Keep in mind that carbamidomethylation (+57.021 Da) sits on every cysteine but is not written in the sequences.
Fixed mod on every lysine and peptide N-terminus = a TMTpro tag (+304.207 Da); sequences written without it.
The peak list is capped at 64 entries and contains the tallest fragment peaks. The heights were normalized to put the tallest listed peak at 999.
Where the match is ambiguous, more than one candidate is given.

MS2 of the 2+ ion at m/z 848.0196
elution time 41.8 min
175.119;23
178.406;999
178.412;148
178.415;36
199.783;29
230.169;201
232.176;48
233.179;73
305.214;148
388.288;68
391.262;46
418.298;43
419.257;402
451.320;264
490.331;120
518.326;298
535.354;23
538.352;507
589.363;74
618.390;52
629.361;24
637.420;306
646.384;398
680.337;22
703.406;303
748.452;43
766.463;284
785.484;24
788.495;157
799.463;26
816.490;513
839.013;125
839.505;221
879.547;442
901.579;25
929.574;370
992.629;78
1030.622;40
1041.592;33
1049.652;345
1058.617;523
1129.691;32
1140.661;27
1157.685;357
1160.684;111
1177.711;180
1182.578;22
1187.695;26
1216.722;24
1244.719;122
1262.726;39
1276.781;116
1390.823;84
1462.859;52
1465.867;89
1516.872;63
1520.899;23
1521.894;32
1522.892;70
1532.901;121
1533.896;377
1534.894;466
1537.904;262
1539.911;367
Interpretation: NVQGILEVSK
Est. probability: 0.99
Chemical formula: C63[13C]14H133N15[15N]4O22; Matched intensity: 65%; Bond coverage: 9 of 9; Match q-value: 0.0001; Protein match: ATP-dependent (S)-NAD(P)H-hydrate dehydratase (NAXD, Q8IW45); Location: 163-172; Order not fixed by the main ion series: none
Peak assignments:
305.214: whole tag
391.262: a1
419.257: b1
451.320: y1
490.331: a2
518.326: b2
538.352: y2
589.363: y8++
618.390: a3
629.361: b3-NH3
637.420: y3
646.384: b3
703.406: b4
748.452: y4-H2O
766.463: y4
788.495: a5
799.463: b5-NH3
816.490: b5
839.013: parent-H2O++
839.505: parent-NH3++
879.547: y5
901.579: a6
929.574: b6
992.629: y6
1030.622: a7
1041.592: b7-NH3
1049.652: y7
1058.617: b7
1129.691: a8
1140.661: b8-NH3
1157.685: b8
1160.684: y8-NH3
1177.711: y8
1216.722: a9
1244.719: b9
1276.781: y9

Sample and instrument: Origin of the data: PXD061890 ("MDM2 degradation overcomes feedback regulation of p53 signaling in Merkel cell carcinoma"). Sample species: Homo sapiens. Digestion protease: trypsin. Precursors were fragmented using HCD; instrument: Orbitrap Fusion Lumos.